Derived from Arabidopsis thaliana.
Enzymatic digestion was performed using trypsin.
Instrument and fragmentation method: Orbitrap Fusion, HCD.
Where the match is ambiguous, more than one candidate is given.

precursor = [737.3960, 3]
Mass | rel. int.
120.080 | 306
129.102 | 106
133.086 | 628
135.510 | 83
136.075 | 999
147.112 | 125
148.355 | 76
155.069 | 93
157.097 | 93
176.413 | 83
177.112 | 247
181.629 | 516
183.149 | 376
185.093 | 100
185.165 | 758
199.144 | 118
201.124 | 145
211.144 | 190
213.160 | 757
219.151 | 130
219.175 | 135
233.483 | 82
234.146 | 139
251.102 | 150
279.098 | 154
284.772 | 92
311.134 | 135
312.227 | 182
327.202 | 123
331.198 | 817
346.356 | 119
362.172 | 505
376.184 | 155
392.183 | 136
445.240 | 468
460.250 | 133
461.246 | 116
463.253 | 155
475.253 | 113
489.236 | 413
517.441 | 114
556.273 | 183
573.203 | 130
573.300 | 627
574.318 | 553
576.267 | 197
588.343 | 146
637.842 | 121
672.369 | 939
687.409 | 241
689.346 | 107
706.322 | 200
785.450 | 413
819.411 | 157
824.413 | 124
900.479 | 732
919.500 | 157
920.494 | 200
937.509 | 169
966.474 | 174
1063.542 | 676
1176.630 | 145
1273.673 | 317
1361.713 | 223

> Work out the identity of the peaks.
147.112 → y1 +K
234.146 → y2 +S
331.198 → y3 +P
445.240 → y4 +N
573.300 → y5 +Q
672.369 → y6 +V
785.450 → y7 +L
900.479 → y8 +D
1063.542 → y9 +Y
1176.630 → y10 +L
1273.673 → y11 +P
213.160 → b2 +IV
312.227 → b3 +V
574.318 → b5 +FD
687.409 → b6 +I
937.509 → b8 +YS
129.102 → y1-H2O
157.097 → y3-H2O²⁺
556.273 → y5-NH3
919.500 → b8-H2O
185.165 → a2
183.149 → int. PL-CO
185.093 → int. SP
199.144 → int. VV
211.144 → int. PL
251.102 → int. YS
279.098 → int. YD
362.172 → int. VFD
376.184 → int. FDI
392.183 → int. DIY
475.253 → int. VFDI
489.236 → int. PLYD
120.080 → immonium F
136.075 → immonium Y

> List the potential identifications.
* IVVFDIYSPLYDLVQNPSK (confident, 99%)

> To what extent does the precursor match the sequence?
Since the calculated m/z is 737.3963, the error works out to -0.4 ppm.

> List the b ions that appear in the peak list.
b2, b3, b5, b6 and b8.